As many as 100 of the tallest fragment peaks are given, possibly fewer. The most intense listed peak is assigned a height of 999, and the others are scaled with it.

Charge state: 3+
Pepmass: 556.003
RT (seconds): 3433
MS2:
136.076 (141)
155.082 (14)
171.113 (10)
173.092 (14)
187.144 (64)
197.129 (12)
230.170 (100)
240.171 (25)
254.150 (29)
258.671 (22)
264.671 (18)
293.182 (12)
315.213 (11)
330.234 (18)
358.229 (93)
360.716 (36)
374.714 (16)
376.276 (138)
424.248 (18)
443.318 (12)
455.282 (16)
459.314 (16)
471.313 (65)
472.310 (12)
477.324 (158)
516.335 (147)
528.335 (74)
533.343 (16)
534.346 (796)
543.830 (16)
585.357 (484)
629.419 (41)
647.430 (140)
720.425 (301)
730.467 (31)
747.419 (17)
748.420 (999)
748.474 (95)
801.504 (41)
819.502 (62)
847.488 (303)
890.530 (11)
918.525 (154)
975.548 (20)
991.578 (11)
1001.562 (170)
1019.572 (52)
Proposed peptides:
1) [+229.1629]-QLGGYVATIGTK[+229.1629], probability 0.99
PTMs: a TMT 6/10/11-plex tag on the N-terminus and a TMT 6/10/11-plex tag on K12
Molecular formula: C70[13C]8H130N16[15N]2O21
Calculated monoisotopic mass: 1664.9867 Da
Intensity explained: 92%
Bond coverage: 11 of 11
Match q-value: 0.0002
Protein: Regucalcin (Rgn, Q64374)
Residues: 65-76
Taxon: Mus musculus
Explained peaks:
b5 748.420
y3 534.346
b4 585.357
b6 847.488
a5 720.425
b8-H2O 1001.562
y2 477.324
b7 918.525
y3-H2O 516.335
immonium Y 136.076
y4 647.430
y1 376.276
intact tag 230.170
y5 748.474
b1 358.229
b3 528.335
b2 471.313
b8 1019.572
y4-H2O 629.419
y6-H2O 801.504
y5-H2O 730.467
y3-H2O^2 258.671
a1 330.234
y2-H2O 459.314
int AT-H2O 155.082
int AT 173.092
a2 443.318
a8 991.578
y4-H2O^2 315.213
a7 890.530
int LG 171.113

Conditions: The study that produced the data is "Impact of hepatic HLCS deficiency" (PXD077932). The sample was sourced from Mus musculus. Experimental condition: run type: fraction series; material: liver; genotype: Hlcs floxed; time: 24 h fasted; tmt mix: eGFP-injected control and iCre-injected Hlcs liver knockout; fraction: 11. The peptides result from digestion with trypsin. Measured on Orbitrap Fusion Lumos (HCD).